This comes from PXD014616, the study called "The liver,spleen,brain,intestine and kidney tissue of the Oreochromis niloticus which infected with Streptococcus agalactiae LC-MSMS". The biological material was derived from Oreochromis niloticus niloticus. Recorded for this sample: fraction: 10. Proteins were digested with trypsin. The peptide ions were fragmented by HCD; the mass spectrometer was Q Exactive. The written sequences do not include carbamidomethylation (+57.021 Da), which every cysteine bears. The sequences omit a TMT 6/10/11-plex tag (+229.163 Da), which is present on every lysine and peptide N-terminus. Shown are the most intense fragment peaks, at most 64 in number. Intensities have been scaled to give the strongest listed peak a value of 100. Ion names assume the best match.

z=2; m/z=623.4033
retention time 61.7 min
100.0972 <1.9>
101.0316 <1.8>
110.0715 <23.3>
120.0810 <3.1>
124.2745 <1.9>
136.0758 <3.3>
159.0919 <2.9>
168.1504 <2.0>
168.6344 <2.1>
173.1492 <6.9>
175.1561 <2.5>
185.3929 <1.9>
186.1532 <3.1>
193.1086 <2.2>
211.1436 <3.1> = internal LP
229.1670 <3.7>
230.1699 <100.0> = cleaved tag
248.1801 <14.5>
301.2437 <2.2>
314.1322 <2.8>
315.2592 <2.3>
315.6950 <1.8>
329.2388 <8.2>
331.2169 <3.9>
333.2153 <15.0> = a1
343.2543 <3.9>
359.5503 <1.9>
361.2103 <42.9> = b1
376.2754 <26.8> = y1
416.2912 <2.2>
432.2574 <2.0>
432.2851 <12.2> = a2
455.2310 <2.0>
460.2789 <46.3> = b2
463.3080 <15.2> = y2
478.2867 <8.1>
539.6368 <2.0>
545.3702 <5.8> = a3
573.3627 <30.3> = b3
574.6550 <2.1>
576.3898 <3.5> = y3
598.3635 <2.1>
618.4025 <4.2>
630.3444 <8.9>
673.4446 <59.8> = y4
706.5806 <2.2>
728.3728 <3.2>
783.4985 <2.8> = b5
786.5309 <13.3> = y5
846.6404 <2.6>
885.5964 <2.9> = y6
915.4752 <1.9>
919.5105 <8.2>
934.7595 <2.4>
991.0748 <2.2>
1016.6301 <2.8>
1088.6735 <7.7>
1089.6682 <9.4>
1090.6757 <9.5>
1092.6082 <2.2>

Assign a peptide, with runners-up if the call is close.
MVLPLSK
Reliability: 99%
Runners-up: none close

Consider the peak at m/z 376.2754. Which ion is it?
Peak m/z 376.2754 -> y1: the last residue (K), charge 1+.

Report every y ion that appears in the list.
y1, y2, y3, y4, y5 and y6.

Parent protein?
Coronin (CORO1A, A0A669B4B6), residues 95 to 101.

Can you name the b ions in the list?
b1, b2, b3 and b5.